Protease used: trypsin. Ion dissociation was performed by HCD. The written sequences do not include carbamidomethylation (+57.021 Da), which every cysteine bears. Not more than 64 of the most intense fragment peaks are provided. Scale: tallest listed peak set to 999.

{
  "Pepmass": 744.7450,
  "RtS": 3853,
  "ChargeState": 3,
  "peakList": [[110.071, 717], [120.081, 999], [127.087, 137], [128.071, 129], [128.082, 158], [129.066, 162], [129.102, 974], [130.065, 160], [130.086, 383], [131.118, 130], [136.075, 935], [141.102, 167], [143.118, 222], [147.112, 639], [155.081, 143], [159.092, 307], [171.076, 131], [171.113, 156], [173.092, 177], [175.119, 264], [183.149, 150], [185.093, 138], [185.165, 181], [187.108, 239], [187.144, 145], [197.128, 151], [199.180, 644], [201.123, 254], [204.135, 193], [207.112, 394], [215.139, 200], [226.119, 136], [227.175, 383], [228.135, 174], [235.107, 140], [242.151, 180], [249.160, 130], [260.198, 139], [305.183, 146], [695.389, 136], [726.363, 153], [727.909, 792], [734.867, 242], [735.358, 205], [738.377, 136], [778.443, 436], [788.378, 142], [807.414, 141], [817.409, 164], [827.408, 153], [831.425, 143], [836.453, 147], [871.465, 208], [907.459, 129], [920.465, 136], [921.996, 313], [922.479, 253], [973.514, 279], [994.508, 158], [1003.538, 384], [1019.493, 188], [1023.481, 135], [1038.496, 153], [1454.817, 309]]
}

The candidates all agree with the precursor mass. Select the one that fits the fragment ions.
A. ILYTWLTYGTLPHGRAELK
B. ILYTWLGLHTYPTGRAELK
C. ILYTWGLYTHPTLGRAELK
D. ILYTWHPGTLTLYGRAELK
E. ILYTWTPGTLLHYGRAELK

Best fit: E
Compare the matched b and y ions: 8 for A, 8 for B, 8 for C, 9 for D and 12 for E.

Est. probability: 99%
Explained peaks: {"H immonium": 110.07, "int(PG-CO)": 127.09, "y1-H2O": 129.10, "y1-NH3": 130.09, "Y immonium": 136.08, "y1": 147.11, "int(PG)": 155.08, "W immonium": 159.09, "int(TL-CO)": 187.14, "int(TL-H2O)": 197.13, "a2": 199.18, "int(TL)": 215.14, "b2": 227.18, "y2": 260.20, "y13(2+)": 727.91, "y14(2+)": 778.44, "y7": 836.45, "y15(2+)": 871.47, "y16(2+)": 922.00, "b16(2+)": 922.48, "y8": 973.51, "y17-H2O(2+)": 994.51, "y17(2+)": 1003.54, "y13": 1454.82}